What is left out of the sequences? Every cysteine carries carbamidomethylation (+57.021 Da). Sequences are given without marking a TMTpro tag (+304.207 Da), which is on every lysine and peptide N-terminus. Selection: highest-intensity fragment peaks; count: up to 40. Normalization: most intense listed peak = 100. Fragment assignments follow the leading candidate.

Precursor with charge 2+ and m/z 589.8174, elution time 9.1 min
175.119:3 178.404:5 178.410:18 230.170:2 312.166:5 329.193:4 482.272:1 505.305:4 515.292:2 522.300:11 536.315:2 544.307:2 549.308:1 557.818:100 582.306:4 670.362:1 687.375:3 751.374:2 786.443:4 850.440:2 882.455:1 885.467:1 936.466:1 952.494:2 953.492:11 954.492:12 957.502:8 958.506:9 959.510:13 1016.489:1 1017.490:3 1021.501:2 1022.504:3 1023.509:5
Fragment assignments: y1 +R at 175.119 | y3 +PG at 329.193 | y6 +NQV at 670.362 | b4 at 751.374 | b5 +V at 850.440 | y3-NH3 at 312.166 | b4-CH4SO at 687.375 | b5-CH4SO at 786.443 | parent-CH4SO 2+ at 557.818
Likeliest peptide: GM(ox)NQVPGR (90%)
Mass error: +0.4 ppm
Share of listed intensity explained: 50%
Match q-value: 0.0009
Taxon: Homo sapiens
Measured neutral mass: 1177.620 Da
Residues whose order the peaks leave open: G1-M2, N3-Q4, P6-G7

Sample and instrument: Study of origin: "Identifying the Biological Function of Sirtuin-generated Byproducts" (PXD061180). The sample under study is from Homo sapiens. Sample details: strain: HCT116; material: cell lysate; extract: soluble fraction after 48-58 °C heat gradient; multiplexed treatments: water control, O-acetyl-ADP-ribose, ADP-ribose, nicotinamide, NAD, AMP (1 mM each). Digestion: trypsin. Recorded with HCD fragmentation (instrument: Orbitrap Fusion Lumos).